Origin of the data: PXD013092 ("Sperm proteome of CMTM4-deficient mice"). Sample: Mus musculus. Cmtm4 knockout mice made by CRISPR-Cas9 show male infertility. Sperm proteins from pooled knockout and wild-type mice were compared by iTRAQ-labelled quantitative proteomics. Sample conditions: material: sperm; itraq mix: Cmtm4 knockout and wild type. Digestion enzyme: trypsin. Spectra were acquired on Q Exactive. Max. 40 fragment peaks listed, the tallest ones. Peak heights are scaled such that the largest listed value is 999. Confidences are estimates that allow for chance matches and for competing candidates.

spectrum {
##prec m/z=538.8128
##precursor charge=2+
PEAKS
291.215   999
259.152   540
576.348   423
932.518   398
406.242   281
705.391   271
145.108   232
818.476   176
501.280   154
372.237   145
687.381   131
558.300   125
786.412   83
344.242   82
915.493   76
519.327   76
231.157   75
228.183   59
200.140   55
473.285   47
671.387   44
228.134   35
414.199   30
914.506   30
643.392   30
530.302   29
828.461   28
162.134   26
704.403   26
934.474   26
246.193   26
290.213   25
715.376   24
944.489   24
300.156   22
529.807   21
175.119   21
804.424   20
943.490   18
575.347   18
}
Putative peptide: [+144.1021]-NIEGIDK[+144.1021]
Probability correct: 99%
Modified residues: an iTRAQ 4-plex tag on the N-terminus and an iTRAQ 4-plex tag on K7
Theoretical neutral mass: 1075.6117 Da
Matched intensity: 81%
Bond coverage: 6 of 6
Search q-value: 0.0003
From protein: Protein phosphatase 1 regulatory subunit 7 (Ppp1r7, Q3UM45)
Protein's organism: Mus musculus
Observed mass: 1075.611 Da
Residues whose order the peaks leave open: none
Assignments: cleaved tag = 145.108; a1+ = 231.157; b1+ = 259.152; y1+ = 291.215; int IEG = 300.156; a2+ = 344.242; b2+ = 372.237; y2+ = 406.242; a3+ = 473.285; b3+ = 501.280; y3+ = 519.327; precursor-H2O++ = 529.807; precursor-NH3++ = 530.302; b4+ = 558.300; y4+ = 576.348; a5+ = 643.392; b5+ = 671.387; y5-H2O+ = 687.381; y5+ = 705.391; b6+ = 786.412; y6+ = 818.476